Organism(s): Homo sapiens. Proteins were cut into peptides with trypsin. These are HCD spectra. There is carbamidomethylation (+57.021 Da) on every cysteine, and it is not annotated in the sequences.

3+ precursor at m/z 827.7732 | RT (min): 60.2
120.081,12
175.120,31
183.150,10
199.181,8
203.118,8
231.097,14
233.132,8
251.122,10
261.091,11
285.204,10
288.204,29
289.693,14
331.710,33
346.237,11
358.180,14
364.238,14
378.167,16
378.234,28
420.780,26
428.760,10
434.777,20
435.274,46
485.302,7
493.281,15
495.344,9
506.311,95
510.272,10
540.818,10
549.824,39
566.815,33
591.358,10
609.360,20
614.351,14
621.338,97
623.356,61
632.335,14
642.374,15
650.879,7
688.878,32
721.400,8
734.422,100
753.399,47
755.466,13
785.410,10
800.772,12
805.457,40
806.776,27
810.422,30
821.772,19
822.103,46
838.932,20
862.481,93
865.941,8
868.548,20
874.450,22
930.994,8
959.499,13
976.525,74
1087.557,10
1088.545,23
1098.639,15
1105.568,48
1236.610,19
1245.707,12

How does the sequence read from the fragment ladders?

The precursor, m/z 827.7732 with charge state 3+, has neutral mass 2480.298 Da.

y fragments, read from the C-terminus, starting with one water and one proton (19.018):
y1 175.120: +156.102 = R
y2 288.204: +113.084 = L/I
y3 435.274: +147.070 = F
y4 506.311: +71.037 = A
y5 621.338: +115.027 = D
y6 734.422: +113.084 = L/I
y7 805.457: +71.035 = A
y8 862.481: +57.024 = G
y9 976.525: +114.044 = N
y10 1105.568: +129.043 = E
y11 1236.610: +131.042 = M
Beyond the last y ion, up to the whole peptide (MH+): 1244.70 = a gap, not read here

b-ion ladder, read starting at the N-terminus, from a single proton (1.007):
b2 285.204: +284.197 = a gap, perhaps K + R
b4 495.344: +210.140 = a gap, perhaps L/I + P
b5 642.374: +147.030 = M(+15.99)
b6 755.466: +113.092 = L/I
b7 868.548: +113.082 = L/I
b9 1098.639: +230.091 = a gap, perhaps E + T, or M + V
b10 1245.707: +147.068 = F

Sequence with mass gaps: <284.197><210.140>M(+15.99)LL<230.091>FMENGALDAFLR. Mass does not tell L from I, so L stands for either.

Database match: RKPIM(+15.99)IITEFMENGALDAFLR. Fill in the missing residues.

284.197 Da is RK, whose residues add up to 284.196.
210.140 Da is PI, whose residues add up to 210.137.
230.091 Da is TE, whose residues add up to 230.090.
Peptide mass: 2480.292 Da (calculated).

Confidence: very high
Fragment assignments:
y1+	175.120
y2+	288.204
y3+	435.274
y4+	506.311
y5+	621.338
y6+	734.422
y7+	805.457
y8+	862.481
y9+	976.525
y10+	1105.568
y11+	1236.610
b2+	285.204
b4+	495.344
b5+	642.374
b6+	755.466
b6++	378.234
b7+	868.548
b7++	434.777
b8++	485.302
b9+	1098.639
b9++	549.824
b10+	1245.707
b10++	623.356
b11++	688.878
b12++	753.399
b13++	810.422
b14++	838.932
b15++	874.450
b16++	930.994
y9-NH3+	959.499
y10-H2O+	1087.557
y10-NH3+	1088.545
b9-H2O++	540.818
b10-H2O++	614.351
b15-NH3++	865.941
parent-H2O+++	821.772
parent-NH3+++	822.103
int TE	231.097
int ME	261.091
int PIM(+15.99)	358.180
int TEF	378.167
imm F	120.081